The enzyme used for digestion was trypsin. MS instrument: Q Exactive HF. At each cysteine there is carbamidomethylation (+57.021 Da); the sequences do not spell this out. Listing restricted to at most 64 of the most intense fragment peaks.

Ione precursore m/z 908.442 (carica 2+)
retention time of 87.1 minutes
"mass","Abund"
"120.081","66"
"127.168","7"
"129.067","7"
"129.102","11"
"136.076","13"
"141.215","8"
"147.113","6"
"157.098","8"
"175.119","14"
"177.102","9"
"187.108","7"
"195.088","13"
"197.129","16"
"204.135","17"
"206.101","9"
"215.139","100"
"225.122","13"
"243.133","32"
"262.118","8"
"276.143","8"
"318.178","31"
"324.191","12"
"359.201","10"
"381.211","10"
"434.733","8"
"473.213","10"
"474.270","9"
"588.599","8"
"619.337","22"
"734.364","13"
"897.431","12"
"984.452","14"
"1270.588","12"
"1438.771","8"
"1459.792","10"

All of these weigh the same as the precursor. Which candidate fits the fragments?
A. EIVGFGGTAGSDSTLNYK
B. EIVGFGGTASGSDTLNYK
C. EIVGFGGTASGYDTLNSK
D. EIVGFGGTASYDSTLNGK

Answer: D

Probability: 0.99
Interpreted peaks: 147.113 y1 | 204.135 y2 | 318.178 y3 | 619.337 y6 | 734.364 y7 | 897.431 y8 | 984.452 y9 | 1270.588 y13 | 243.133 b2 | 129.102 y1-H2O | 187.108 y2-NH3 | 225.122 b2-H2O | 324.191 b3-H2O | 381.211 b4-H2O | 215.139 a2 | 157.098 int(VG) | 262.118 int(GFG) | 120.081 F immonium | 136.076 Y immonium